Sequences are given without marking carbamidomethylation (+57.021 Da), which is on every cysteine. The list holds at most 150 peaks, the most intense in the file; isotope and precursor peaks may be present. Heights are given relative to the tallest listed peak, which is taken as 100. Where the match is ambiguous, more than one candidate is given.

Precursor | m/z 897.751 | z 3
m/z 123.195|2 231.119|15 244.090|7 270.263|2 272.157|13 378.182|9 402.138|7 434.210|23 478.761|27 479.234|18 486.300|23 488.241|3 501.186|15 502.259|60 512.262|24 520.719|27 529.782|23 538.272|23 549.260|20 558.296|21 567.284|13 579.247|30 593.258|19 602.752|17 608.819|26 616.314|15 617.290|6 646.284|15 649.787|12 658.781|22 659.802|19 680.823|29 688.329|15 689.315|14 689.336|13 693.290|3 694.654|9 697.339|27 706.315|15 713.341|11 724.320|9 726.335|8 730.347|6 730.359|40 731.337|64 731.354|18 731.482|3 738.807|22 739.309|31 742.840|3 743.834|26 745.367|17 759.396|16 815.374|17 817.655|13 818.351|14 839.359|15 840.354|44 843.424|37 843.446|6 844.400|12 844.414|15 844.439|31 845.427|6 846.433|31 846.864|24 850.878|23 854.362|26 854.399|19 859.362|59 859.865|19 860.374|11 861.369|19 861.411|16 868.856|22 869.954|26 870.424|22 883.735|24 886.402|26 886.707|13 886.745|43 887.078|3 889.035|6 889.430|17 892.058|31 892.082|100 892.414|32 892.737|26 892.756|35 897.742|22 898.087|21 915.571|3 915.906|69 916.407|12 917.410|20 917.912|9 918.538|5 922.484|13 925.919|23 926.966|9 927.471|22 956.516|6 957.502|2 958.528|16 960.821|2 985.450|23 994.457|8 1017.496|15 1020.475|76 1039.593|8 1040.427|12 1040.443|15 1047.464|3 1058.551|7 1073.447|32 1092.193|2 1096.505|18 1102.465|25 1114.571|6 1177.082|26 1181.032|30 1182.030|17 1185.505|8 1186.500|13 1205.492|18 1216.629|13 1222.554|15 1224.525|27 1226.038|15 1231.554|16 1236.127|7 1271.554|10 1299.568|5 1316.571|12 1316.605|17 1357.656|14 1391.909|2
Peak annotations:
502.26: y5
616.31: y6 +N
730.36: y7 +N
843.42: y8 +L
956.52: y9 +L
478.76: y9++
1114.57: y11 +GT
688.33: y13++ +CT
231.12: b2 +MV
378.18: b3 +F
479.23: b4 +T
724.32: b7 +SSA
839.36: b8 +D
1040.44: b11 +GGS
1316.57: b13 +YI
1357.66: y13-H2O
861.41: y16-NH3++
889.43: y17-H2O++
1222.55: y24-NH3++
706.32: b7-H2O
1185.51: b12-H2O
892.08: prec-NH3+++
244.09: internal-ADG
892.41: prec-NH3+++ iso1
892.76: prec-NH3+++ iso2
Assignment: MVFTSSADGGSYICTGTLLNNGNSPK (0.90)
Theoretical neutral mass: 2690.2316 Da
Intensity explained: 21%
Bonds covered: 13 of 25
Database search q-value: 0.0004

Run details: Digestion of the proteins employed trypsin. Measurements were performed with timsTOF Pro as the instrument.